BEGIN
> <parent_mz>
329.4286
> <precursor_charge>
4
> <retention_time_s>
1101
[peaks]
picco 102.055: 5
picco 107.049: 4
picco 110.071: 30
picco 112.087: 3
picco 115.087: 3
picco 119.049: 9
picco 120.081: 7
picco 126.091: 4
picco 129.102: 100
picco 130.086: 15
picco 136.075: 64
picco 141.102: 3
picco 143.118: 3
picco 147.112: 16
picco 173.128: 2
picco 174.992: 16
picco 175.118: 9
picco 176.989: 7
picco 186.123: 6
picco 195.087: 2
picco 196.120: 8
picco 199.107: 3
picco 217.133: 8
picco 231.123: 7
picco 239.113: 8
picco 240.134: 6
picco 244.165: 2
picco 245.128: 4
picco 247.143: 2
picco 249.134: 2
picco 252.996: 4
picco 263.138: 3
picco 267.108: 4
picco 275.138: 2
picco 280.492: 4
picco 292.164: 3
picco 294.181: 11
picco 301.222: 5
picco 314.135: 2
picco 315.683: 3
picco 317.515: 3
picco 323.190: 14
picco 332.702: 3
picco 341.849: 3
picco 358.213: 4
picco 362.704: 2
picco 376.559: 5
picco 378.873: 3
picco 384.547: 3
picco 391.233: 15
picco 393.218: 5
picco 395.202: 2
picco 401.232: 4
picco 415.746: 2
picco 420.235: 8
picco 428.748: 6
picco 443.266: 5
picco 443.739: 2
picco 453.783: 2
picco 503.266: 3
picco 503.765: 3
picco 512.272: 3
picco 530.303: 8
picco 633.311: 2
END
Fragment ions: 147.11 y1; 294.18 y2; 391.23 y3; 196.12 y3(2+); 393.22 y6(2+); 443.74 y7(2+); 512.27 y8(2+); 341.85 y8(3+); 384.55 y9(3+); 292.16 b2; 129.10 y1-18; 130.09 y1-17; 315.68 y5-18(2+); 503.27 y8-18(2+); 275.14 b2-17; 401.23 a3; 395.20 int(HEK); 102.06 immonium E; 110.07 immonium H; 120.08 immonium F; 136.08 immonium Y; 503.77 y8-18(2+) 13C
Proposed peptide: YKHTHEKPFK
ID confidence: very high
Other candidates: none
Mods: none | Backbone bonds with an ion: 7 of 9

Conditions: In terms of species, the sample is from Homo sapiens. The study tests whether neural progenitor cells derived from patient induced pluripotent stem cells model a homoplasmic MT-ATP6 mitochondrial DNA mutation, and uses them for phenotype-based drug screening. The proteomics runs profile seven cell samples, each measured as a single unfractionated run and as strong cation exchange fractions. The digest was prepared with trypsin. The fragments were produced by HCD.